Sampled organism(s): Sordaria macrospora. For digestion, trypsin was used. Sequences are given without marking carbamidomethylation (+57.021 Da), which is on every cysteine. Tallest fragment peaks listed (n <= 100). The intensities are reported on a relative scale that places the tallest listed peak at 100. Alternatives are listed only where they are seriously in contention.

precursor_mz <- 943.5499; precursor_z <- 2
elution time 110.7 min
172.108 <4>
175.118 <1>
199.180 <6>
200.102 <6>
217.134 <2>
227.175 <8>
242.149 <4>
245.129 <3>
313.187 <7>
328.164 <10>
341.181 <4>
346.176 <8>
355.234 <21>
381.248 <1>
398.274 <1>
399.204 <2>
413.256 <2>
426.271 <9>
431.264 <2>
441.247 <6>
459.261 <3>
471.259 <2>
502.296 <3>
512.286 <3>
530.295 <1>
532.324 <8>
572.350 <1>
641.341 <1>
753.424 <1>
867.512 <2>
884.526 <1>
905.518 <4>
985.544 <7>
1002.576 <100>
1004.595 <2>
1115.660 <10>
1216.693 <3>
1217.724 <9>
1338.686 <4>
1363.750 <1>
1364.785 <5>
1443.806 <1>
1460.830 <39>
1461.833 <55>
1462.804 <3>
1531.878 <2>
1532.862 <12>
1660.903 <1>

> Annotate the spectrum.
y1 +R	175.118
y4 +PFI	532.324
y7 +PLY	905.518
y8 +P	1002.576
y9 +I	1115.660
y12 +PFT	1460.830
y13 +A	1531.878
b2 +IL	227.175
b3 +Q	355.234
b4 +A	426.271
b8	884.526
y8-NH3	985.544
y12-NH3	1443.806
b7-H2O	753.424
a2	199.180
a4	398.274
QA-CO internal	172.108
QA internal	200.102
PF-CO internal	217.134
LQ internal	242.149
PF internal	245.129
LQA internal	313.187
PFT-H2O internal	328.164
PFT internal	346.176
PFTI internal	459.261
PPLY internal	471.259
y12 isotope	1461.833

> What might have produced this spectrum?
ILQAPFTIPPLYPFIR (confident, 99%)